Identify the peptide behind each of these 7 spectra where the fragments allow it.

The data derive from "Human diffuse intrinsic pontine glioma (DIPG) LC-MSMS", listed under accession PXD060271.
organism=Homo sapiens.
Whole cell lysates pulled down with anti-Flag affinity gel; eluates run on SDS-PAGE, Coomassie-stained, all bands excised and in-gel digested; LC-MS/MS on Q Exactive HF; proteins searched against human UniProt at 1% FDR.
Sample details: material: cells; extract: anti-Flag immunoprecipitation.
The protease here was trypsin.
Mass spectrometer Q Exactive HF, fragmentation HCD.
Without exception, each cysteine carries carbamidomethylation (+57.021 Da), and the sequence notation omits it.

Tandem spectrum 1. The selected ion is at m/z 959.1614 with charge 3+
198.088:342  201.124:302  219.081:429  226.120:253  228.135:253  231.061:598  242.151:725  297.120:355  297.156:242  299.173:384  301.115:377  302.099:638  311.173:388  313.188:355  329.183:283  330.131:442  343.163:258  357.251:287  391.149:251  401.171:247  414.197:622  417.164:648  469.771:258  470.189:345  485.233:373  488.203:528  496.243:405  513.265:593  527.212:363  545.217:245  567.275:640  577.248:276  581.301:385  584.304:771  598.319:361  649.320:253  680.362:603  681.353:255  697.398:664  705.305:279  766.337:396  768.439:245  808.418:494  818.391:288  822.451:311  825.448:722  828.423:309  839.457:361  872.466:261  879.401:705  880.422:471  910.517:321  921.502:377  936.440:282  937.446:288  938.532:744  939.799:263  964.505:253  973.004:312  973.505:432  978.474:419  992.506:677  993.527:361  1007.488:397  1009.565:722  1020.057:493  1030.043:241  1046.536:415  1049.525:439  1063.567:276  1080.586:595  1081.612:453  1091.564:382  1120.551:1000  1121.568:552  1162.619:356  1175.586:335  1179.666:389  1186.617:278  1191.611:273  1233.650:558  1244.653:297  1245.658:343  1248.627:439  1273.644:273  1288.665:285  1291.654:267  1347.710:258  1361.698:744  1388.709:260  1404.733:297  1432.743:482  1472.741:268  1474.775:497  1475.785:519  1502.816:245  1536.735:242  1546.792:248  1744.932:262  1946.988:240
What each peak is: {"391.149": "y4", "577.248": "y6", "705.305": "y7", "818.391": "y8", "1388.709": "y26²⁺", "513.265": "b5", "584.304": "b6", "697.398": "b7", "825.448": "b8", "938.532": "b9", "1009.565": "b10", "1080.586": "b11", "1179.666": "b12", "973.004": "b18²⁺", "496.243": "b5-NH3", "567.275": "b6-NH3", "680.362": "b7-NH3", "808.418": "b8-NH3", "921.502": "b9-NH3", "1063.567": "b11-NH3", "964.505": "b18-NH3²⁺", "1291.654": "b24-H2O²⁺", "242.151": "int. AAV", "299.173": "int. NLA", "301.115": "int. ADN", "302.099": "int. DDA", "311.173": "int. LQS-H2O", "313.188": "int. AIQ", "329.183": "int. LQS", "330.131": "int. VDD", "343.163": "int. DNL", "401.171": "int. VDDA", "414.197": "int. ADNL", "417.164": "int. SVDD", "973.505": "b18²⁺ 13C"}
Interpretation: VADNLAIQLAAVTEDKYEILQSVDDAA (confidence 0.99)
Bond coverage: 14 of 26 | Source protein: Interleukin enhancer-binding factor 3 (ILF3, Q12906) | Position in protein: 128-154 | Measured neutral mass: 2874.462 Da

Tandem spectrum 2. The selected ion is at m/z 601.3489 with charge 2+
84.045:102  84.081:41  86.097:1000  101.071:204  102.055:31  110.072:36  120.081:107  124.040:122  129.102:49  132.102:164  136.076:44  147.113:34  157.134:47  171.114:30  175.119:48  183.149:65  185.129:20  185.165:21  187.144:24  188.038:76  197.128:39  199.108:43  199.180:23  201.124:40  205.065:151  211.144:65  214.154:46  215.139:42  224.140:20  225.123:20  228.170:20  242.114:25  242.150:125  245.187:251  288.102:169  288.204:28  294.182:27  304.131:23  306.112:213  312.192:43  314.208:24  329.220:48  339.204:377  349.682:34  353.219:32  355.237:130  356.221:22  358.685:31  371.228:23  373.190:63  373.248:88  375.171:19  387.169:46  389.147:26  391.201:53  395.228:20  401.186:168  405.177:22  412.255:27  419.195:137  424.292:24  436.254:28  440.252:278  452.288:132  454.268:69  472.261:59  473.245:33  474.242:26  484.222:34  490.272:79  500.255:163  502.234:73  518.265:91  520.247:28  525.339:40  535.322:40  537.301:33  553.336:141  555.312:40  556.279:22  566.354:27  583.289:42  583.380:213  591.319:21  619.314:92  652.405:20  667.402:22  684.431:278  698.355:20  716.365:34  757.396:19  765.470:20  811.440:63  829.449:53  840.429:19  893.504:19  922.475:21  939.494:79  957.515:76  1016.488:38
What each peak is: {"132.102": "y1", "245.187": "y2", "373.248": "y3", "583.380": "y5", "684.431": "y6", "205.065": "b2", "306.112": "b3", "419.195": "b4", "518.265": "b5", "619.314": "b6", "716.365": "b7", "829.449": "b8", "957.515": "b9", "355.237": "y3-H2O", "356.221": "y3-NH3", "566.354": "y5-NH3", "667.402": "y6-NH3", "242.114": "b3-CH4SO", "288.102": "b3-H2O", "401.186": "b4-H2O", "454.268": "b5-CH4SO", "500.255": "b5-H2O", "555.312": "b6-CH4SO", "698.355": "b7-H2O", "811.440": "b8-H2O", "939.494": "b9-H2O", "391.201": "a4", "490.272": "a5", "591.319": "a6", "171.114": "int. TP-CO", "183.149": "int. PL-CO", "187.144": "int. TL-CO", "197.128": "int. TL-H2O", "199.108": "int. TP", "201.124": "int. VT", "211.144": "int. PL", "214.154": "int. LQ-CO", "215.139": "int. TL", "242.150": "int. LQ", "294.182": "int. TPL-H2O", "312.192": "int. TPL", "314.208": "int. TLV", "339.204": "int. PLQ", "440.252": "int. TPLQ", "452.288": "int. PLQL", "84.045": "Imm-Q-NH3", "86.097": "Imm-L/I", "101.071": "Imm-Q"}
Interpretation: GM[+15.9949]TLVTPLQLL (confidence 0.99)
Bond coverage: 9 of 10 | Source protein: ATP-dependent RNA helicase A (DHX9, Q08211) | Position in protein: 1058-1068 | Measured neutral mass: 1200.683 Da

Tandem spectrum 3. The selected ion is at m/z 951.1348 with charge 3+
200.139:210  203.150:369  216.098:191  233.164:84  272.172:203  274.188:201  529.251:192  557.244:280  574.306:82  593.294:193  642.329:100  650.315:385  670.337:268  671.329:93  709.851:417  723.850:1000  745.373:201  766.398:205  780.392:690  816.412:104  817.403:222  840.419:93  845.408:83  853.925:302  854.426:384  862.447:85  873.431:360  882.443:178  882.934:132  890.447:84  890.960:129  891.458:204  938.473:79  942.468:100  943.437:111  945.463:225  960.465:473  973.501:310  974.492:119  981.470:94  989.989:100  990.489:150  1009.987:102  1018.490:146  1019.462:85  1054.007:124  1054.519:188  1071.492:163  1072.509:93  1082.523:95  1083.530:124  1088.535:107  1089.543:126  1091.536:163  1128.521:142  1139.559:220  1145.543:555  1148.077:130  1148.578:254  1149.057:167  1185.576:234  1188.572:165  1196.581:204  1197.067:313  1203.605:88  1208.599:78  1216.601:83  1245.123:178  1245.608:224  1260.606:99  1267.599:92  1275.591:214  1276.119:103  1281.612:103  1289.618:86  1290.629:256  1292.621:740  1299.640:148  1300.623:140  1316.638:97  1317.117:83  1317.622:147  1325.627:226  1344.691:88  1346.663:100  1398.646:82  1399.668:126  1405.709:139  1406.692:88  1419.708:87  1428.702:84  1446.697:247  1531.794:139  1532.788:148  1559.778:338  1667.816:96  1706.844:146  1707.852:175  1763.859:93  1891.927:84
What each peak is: no assignments
Interpretation: no reliable match
Measured neutral mass: 2850.383 Da

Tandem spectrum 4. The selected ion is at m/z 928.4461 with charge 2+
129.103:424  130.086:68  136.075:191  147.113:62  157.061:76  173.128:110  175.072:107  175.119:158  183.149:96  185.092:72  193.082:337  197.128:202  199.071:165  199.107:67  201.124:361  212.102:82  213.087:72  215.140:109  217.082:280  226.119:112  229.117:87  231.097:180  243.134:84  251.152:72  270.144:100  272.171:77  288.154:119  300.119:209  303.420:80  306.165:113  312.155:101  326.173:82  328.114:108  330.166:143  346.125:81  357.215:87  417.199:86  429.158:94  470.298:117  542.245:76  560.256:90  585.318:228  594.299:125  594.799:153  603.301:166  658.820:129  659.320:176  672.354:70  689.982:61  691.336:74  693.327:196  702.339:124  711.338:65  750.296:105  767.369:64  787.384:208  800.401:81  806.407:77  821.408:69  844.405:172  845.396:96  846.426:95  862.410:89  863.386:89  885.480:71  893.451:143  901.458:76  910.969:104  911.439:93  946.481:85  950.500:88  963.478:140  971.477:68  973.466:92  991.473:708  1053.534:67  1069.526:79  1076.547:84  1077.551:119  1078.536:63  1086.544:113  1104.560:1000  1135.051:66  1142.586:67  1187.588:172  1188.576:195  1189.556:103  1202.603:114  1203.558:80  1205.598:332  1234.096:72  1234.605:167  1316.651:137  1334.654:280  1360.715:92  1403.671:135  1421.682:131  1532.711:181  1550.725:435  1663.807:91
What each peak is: {"193.082": "y2", "306.165": "y3", "357.215": "b3", "470.298": "b4", "585.318": "b5", "672.354": "b6", "787.384": "b7", "844.405": "b8", "991.473": "b9", "1104.560": "b10", "1205.598": "b11", "603.301": "b11²⁺", "1334.654": "b12", "1421.682": "b13", "711.338": "b13²⁺", "1550.725": "b14", "1663.807": "b15", "175.072": "y2-H2O", "288.154": "y3-H2O", "417.199": "y4-H2O", "973.466": "b9-H2O", "1086.544": "b10-H2O", "1187.588": "b11-H2O", "1188.576": "b11-NH3", "594.299": "b11-H2O²⁺", "594.799": "b11-NH3²⁺", "1316.651": "b12-H2O", "658.820": "b12-H2O²⁺", "659.320": "b12-NH3²⁺", "1403.671": "b13-H2O", "702.339": "b13-H2O²⁺", "1532.711": "b14-H2O", "963.478": "a9", "173.128": "int. LS-CO", "197.128": "int. LT-H2O", "199.071": "int. ES-H2O", "201.124": "int. LS", "213.087": "int. TE-H2O", "215.140": "int. LT", "217.082": "int. ES", "229.117": "int. ID", "231.097": "int. TE", "243.134": "int. EL", "312.155": "int. SEL-H2O", "328.114": "int. ESE-H2O", "330.166": "int. SEL", "346.125": "int. ESE"}
Interpretation: KIDLDSDGFLTESELSS (confidence 0.99)
Bond coverage: 13 of 16 | Source protein: Reticulocalbin-2 (RCN2, Q14257) | Position in protein: 72-88 | Measured neutral mass: 1854.878 Da

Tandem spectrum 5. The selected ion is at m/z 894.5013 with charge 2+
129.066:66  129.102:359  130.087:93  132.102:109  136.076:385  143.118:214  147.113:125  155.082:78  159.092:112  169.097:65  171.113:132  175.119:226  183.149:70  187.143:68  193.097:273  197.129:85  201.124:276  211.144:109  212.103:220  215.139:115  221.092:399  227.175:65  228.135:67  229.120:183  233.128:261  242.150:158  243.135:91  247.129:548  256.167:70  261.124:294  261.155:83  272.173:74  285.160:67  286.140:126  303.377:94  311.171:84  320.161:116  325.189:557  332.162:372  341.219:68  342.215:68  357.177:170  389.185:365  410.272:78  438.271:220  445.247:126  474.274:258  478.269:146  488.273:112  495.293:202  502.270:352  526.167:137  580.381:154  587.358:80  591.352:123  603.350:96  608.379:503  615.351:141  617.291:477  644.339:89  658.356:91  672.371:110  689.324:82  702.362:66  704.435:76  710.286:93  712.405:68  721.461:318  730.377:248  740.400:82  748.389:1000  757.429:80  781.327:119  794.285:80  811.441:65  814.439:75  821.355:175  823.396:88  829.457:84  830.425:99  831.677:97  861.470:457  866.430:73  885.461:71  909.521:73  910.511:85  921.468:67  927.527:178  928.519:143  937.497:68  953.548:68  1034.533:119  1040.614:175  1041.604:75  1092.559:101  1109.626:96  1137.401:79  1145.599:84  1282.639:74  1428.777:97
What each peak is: {"132.102": "y1", "247.129": "y2", "488.273": "y5", "748.389": "y7", "861.470": "y8", "221.092": "b2", "320.161": "b3", "644.339": "b6", "757.429": "b7", "814.439": "b8", "927.527": "b9", "1040.614": "b10", "1428.777": "b14", "229.120": "y2-H2O", "730.377": "y7-H2O", "740.400": "b7-NH3", "909.521": "b9-H2O", "910.511": "b9-NH3", "193.097": "a2", "242.150": "int. AGI", "286.140": "int. GID", "311.171": "int. VPN", "325.189": "int. PNL", "332.162": "int. PYA", "341.219": "int. NLL", "357.177": "int. AGID", "389.185": "int. PYAG", "438.271": "int. PNLL", "445.247": "int. IPYA", "495.293": "int. PNLLG", "608.379": "int. PNLLGI", "617.291": "int. PYAGID", "136.076": "Imm-Y"}
Interpretation: GYVPNLLGIIPYAGIDL (confidence 0.99)
Bond coverage: 11 of 16 | Source protein: Mitochondrial adenyl nucleotide antiporter SLC25A24 (SLC25A24, Q6NUK1) | Position in protein: 346-362 | Measured neutral mass: 1786.988 Da

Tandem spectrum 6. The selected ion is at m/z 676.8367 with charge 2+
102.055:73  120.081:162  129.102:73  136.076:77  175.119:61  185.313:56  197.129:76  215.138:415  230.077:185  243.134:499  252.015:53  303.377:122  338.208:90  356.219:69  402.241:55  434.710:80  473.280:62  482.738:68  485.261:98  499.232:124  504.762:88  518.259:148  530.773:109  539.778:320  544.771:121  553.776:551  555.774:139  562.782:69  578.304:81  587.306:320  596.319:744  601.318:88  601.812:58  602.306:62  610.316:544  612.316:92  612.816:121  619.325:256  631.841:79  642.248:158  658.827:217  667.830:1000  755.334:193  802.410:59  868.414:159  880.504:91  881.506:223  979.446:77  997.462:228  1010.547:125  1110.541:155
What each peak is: {"642.248": "y7", "755.334": "y8", "868.414": "y9", "997.462": "y10", "1110.541": "y11", "243.134": "b2", "356.219": "b3", "485.261": "b4", "979.446": "y10-H2O", "338.208": "b3-H2O", "102.055": "a1", "215.138": "a2", "667.830": "precursor-H2O²⁺"}
Interpretation: ELIEIISGAAALD, carrying a calcium ion in place of two protons (+37.947 Da) at an undetermined site (confidence 0.40)
Measured neutral mass: 1351.659 Da

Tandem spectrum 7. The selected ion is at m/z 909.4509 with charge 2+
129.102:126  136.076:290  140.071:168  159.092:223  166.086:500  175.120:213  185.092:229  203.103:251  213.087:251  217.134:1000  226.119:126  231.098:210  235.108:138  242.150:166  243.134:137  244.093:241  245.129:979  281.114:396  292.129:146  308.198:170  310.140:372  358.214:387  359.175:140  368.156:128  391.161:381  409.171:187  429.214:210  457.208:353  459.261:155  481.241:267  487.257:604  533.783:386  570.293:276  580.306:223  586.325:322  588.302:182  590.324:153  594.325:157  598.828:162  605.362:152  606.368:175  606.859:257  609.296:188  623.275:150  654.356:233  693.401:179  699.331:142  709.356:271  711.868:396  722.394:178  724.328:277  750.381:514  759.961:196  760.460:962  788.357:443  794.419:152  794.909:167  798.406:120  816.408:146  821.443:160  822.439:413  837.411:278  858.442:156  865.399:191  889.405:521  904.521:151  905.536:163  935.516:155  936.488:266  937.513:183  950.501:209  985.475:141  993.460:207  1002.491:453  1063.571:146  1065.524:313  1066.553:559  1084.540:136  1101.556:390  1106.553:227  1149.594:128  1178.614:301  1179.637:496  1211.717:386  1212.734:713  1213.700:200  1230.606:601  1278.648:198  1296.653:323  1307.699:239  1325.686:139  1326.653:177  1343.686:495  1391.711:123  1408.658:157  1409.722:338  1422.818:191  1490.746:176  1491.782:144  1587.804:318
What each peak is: {"166.086": "y1", "281.114": "y2", "409.171": "y3", "788.357": "y6", "889.405": "y7", "1002.491": "y8", "1101.556": "y9", "1230.606": "y10", "1343.686": "y11", "1490.746": "y12", "1587.804": "y13", "231.098": "b2", "588.302": "b5", "816.408": "b7", "1296.653": "b11", "1409.722": "b12", "391.161": "y3-H2O", "985.475": "y8-NH3", "1084.540": "y9-NH3", "1325.686": "y11-H2O", "1326.653": "y11-NH3", "213.087": "b2-H2O", "310.140": "b3-H2O", "457.208": "b4-H2O", "570.293": "b5-H2O", "699.331": "b6-H2O", "798.406": "b7-H2O", "1149.594": "b10-H2O", "1278.648": "b11-H2O", "1391.711": "b12-H2O", "203.103": "a2", "358.214": "int. PFL", "368.156": "int. THE", "459.261": "int. TPFL", "481.241": "int. ITHE", "487.257": "int. PFLE", "586.325": "int. PFLEV"}
Interpretation: ETPFLEVITHELQDF (confidence 0.99)
Bond coverage: 12 of 14 | Source protein: Ribosome quality control complex subunit NEMF (NEMF, O60524) | Position in protein: 942-956 | Measured neutral mass: 1816.887 Da